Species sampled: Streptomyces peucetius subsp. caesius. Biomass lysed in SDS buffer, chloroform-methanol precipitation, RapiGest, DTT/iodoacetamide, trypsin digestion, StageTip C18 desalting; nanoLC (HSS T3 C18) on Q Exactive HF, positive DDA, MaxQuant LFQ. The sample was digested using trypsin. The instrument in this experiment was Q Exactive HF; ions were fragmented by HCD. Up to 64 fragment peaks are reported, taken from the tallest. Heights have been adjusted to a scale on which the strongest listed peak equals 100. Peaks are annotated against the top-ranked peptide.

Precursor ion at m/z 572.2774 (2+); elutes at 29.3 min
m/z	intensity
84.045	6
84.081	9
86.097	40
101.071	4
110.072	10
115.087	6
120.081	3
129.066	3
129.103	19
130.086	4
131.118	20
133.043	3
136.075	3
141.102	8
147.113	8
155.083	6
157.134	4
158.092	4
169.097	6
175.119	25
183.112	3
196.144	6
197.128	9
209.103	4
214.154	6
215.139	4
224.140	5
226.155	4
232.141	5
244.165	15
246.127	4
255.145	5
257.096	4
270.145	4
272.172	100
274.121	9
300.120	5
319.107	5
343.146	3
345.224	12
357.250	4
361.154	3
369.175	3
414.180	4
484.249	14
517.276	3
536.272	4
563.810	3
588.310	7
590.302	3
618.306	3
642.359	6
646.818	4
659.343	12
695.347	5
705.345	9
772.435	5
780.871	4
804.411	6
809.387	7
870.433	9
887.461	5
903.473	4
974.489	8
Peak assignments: 86.097 = L/I immonium | 133.043 = C(cam) immonium | 158.092 = y1-17 | 175.119 = y1 | 246.127 = a2 | 255.145 = y2-17 | 272.172 = y2 | 274.121 = b2 | 319.107 = internal C[Carbamidomethyl]SA | 343.146 = b3-18 | 361.154 = b3 | 414.180 = b4-18 | 484.249 = y4 | 870.433 = y8
Best candidate: LC[Carbamidomethyl]SAIDPDPR (0.99)
Calculated mass: 1142.5390 Da
Mass error: +1.1 ppm
Explained intensity: 42%
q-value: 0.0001
Neutral mass: 1142.540 Da
Residues whose order the peaks leave open: L1-C2, A4-D6, P7-D8